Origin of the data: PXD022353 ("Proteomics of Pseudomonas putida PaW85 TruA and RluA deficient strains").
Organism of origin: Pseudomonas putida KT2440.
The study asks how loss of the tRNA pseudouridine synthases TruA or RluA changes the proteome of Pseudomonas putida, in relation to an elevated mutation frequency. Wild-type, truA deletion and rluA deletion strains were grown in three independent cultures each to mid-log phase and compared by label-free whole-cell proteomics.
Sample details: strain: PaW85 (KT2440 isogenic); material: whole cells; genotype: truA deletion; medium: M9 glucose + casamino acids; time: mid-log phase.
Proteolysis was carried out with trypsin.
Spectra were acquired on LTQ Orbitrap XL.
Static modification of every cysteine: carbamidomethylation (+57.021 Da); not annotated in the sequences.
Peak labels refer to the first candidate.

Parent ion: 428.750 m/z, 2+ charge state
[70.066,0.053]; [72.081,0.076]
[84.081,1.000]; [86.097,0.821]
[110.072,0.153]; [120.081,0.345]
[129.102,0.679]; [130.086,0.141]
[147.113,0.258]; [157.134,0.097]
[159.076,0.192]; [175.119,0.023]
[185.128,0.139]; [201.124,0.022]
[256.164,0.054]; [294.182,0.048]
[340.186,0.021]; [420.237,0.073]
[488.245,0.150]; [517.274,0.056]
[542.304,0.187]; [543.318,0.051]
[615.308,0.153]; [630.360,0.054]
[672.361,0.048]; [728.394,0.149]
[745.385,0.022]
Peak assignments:
- 147.113: y1 +K
- 294.182: y2 +F
- 615.308: y5 +GYT
- 728.394: y6 +L
- 129.102: y1-H2O
- 130.086: y1-NH3
- 420.237: parent-NH3++
- 84.081: immonium K-NH3
- 86.097: immonium L/I
- 120.081: immonium F
Possible sequences: {"KLGYTFK": "98%"}
PTMs: none
Formula: C42H65N9O10
Monoisotopic mass: 855.4854 Da
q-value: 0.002
Protein: Ribonuclease 3 (rnc, Q88MY5)
Measured neutral mass: 855.485 Da
Residues the ladder does not order: G3-T5